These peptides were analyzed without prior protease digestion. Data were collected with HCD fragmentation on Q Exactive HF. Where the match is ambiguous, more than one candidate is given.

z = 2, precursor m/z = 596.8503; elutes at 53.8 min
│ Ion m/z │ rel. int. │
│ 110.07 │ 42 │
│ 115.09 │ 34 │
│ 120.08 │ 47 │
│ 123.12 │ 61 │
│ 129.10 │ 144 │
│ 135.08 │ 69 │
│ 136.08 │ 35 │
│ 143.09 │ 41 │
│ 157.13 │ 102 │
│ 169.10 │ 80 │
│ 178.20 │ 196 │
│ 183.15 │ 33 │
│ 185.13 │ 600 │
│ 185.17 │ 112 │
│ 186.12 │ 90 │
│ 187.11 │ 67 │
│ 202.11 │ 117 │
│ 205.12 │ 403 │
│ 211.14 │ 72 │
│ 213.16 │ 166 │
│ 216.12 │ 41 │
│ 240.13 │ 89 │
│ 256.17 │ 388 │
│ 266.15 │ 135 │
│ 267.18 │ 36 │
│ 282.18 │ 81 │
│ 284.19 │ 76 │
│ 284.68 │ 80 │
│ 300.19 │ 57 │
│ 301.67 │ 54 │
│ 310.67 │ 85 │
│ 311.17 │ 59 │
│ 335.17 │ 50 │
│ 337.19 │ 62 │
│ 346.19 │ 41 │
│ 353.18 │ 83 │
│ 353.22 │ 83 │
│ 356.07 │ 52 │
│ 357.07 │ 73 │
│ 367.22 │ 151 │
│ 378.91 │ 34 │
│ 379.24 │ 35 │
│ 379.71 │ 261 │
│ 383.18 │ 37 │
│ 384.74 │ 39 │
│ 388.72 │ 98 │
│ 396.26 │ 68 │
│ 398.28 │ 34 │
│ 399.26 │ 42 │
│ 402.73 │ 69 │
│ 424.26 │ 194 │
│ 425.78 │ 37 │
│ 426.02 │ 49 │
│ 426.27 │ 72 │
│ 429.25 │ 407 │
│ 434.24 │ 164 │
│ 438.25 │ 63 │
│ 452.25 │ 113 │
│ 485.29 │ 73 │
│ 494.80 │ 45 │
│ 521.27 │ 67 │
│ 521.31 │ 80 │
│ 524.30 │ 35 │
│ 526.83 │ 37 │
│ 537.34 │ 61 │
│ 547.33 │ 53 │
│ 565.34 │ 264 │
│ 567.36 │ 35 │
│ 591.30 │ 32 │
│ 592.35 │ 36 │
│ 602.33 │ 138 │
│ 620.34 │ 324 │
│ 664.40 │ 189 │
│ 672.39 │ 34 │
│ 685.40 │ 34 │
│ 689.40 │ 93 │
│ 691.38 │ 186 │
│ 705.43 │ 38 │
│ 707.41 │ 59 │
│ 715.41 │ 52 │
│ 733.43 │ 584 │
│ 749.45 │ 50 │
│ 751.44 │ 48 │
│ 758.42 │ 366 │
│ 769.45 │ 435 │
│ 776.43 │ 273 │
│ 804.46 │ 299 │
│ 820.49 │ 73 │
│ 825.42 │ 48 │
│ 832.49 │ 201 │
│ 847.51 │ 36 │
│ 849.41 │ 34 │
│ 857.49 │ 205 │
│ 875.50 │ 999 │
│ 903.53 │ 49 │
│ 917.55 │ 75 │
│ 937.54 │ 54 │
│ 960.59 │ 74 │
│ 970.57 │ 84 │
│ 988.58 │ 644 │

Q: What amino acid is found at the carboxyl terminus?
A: Serine, i.e. S.

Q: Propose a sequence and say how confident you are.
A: LAAPAPPASVLVS
Confidence: 99%

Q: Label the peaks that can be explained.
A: y2 at 205.12; y7 at 672.39; y8 at 769.45; y10 at 937.54; b2 at 185.13; b3 at 256.17; b4 at 353.22; b5 at 424.26; b6 at 521.31; b8 at 689.40; b9 at 776.43; b10 at 875.50; b11 at 988.58; y2-H2O at 187.11; y3-H2O at 300.19; y4-H2O at 399.26; y8-H2O at 751.44; b9-H2O at 758.42; b10-H2O at 857.49; b11-H2O at 970.57; a2 at 157.13; a5 at 396.26; a10 at 847.51; a11 at 960.59; internal AP at 169.10; internal VL-CO at 185.17; internal VL at 213.16; internal AAP at 240.13; internal PAP at 266.15; internal AAPA at 311.17; internal APAP at 337.19; internal PPAS at 353.18; internal PAPPA at 434.24; internal PPASV at 452.25; internal PAPPAS at 521.27; internal PPASVL at 565.34